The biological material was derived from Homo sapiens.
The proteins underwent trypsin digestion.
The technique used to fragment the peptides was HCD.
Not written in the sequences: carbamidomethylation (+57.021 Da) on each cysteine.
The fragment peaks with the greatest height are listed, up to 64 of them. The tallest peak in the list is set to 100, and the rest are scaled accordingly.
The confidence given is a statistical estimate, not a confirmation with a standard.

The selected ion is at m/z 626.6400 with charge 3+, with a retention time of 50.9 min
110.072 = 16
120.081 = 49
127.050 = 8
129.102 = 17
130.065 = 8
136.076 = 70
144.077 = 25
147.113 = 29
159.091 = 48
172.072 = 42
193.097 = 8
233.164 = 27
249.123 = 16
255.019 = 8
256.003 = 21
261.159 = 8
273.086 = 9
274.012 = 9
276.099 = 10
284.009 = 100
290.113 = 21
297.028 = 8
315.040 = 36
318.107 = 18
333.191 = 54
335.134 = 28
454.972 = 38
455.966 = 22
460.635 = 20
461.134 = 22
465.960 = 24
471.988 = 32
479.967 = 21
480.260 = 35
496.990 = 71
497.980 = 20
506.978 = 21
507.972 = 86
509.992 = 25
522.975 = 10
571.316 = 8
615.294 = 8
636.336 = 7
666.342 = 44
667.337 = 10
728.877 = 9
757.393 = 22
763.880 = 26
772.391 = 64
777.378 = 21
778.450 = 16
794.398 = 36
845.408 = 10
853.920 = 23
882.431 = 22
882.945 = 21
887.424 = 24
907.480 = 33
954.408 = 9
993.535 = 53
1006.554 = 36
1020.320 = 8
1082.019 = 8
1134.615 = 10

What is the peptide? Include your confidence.
NGYSANHQVIQWFWK (prob. 99%)

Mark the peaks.
147.11 y_1, 333.19 y_2, 480.26 y_3, 666.34 y_4, 794.40 y_5, 907.48 y_6, 1006.55 y_7, 1134.62 y_8, 636.34 y_9++, 728.88 y_11++, 772.39 y_12++, 853.92 y_13++, 882.43 y_14++, 172.07 b_2, 335.13 b_3, 129.10 y_1-H2O, 777.38 y_5-NH3, 763.88 y_12-NH3++, 845.41 y_13-NH3++, 318.11 b_3-NH3, 954.41 b_9-NH3, 144.08 a_2, 110.07 imm H, 120.08 imm F, 136.08 imm Y, 159.09 imm W

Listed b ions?
b2 and b3.